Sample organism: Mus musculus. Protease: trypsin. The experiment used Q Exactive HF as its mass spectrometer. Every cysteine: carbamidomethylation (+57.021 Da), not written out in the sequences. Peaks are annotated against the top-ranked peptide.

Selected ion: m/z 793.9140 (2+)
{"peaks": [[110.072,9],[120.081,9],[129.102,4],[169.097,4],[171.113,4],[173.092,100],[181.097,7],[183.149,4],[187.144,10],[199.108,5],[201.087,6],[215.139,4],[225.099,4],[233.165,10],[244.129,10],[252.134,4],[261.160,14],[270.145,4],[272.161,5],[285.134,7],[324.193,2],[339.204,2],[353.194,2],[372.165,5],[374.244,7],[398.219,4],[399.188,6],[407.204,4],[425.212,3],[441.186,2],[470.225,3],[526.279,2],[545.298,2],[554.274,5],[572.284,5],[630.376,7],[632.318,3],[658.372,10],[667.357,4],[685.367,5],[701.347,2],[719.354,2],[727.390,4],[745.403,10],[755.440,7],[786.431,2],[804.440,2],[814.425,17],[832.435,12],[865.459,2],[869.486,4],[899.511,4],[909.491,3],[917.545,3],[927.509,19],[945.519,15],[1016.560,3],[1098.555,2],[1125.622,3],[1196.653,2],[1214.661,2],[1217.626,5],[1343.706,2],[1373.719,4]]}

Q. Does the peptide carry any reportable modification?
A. None.

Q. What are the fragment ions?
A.
y2 +PG: 173.092
y3 +A: 244.129
b2 +LF: 261.160
b3 +I: 374.244
b5 +FH: 658.372
b6 +S: 745.403
b7 +S: 832.435
b8 +L: 945.519
b11 +PTA: 1214.661
b12 +E: 1343.706
b6-H2O: 727.390
b7-H2O: 814.425
b8-H2O: 927.509
b11-H2O: 1196.653
a2: 233.165
a5: 630.376
a7: 804.440
internal-AP: 169.097
internal-PT-CO: 171.113
internal-PT-H2O: 181.097
internal-PT: 199.108
internal-AE: 201.087
internal-HS: 225.099
internal-PTA-H2O: 252.134
internal-PTA: 270.145
internal-FH: 285.134
internal-FHS: 372.165
internal-IFH: 398.219
internal-PTAE: 399.188
internal-HSSL: 425.212
internal-PTAEA: 470.225
imm(H): 110.072
imm(F): 120.081

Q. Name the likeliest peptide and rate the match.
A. LFIFHSSLPTAEAPG
Estimated probability: 0.99

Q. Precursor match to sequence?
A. The expected m/z is 793.9143, making the error -0.4 ppm.

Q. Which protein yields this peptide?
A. SEC24 homolog D, COPII coat complex component (Sec24d, Q6NXL1), residues 577 to 591.

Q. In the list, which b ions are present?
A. b2, b3, b5, b6, b7, b8, b11 and b12.

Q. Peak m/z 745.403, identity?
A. The m/z 745.403 peak is b6, meaning the first 6 residues (LFIFHS), charge 1+.